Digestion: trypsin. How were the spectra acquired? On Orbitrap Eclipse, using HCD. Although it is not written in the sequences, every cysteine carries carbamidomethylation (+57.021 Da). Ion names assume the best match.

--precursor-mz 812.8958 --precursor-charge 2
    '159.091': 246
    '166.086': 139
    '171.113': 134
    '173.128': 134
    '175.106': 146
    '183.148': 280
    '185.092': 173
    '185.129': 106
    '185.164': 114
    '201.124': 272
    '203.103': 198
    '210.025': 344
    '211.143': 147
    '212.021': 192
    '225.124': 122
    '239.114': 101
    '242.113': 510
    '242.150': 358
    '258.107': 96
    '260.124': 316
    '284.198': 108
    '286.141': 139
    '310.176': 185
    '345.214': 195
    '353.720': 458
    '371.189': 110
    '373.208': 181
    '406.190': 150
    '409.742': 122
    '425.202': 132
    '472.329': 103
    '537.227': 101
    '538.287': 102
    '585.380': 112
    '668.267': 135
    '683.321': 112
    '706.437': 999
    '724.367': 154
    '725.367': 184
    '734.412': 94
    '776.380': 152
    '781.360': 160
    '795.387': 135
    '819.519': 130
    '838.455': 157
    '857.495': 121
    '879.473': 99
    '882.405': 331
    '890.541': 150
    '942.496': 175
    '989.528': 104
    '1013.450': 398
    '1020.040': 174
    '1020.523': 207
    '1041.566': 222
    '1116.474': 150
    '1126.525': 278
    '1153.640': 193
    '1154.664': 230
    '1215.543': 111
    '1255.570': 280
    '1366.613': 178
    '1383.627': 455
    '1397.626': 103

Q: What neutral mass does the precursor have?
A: 1623.777 Da, the result of (m/z minus 1.00728) times 2.

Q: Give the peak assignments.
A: 406.190: y4, 537.227: y5 +M, 668.267: y6 +M, 781.360: y7 +L, 882.405: y8 +T, 1013.450: y9 +M, 1126.525: y10 +L, 1255.570: y11 +E, 1383.627: y12 +Q, 242.150: b2 +LQ, 1366.613: y12-NH3, 683.321: y12-H2O^2, 225.124: b2-NH3, 725.367: b6-H2O, 371.189: internal-QEL

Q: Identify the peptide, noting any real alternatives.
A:
* LQQELMTLMMSGDK	0.90

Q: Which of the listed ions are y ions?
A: y4, y5, y6, y7, y8, y9, y10, y11 and y12.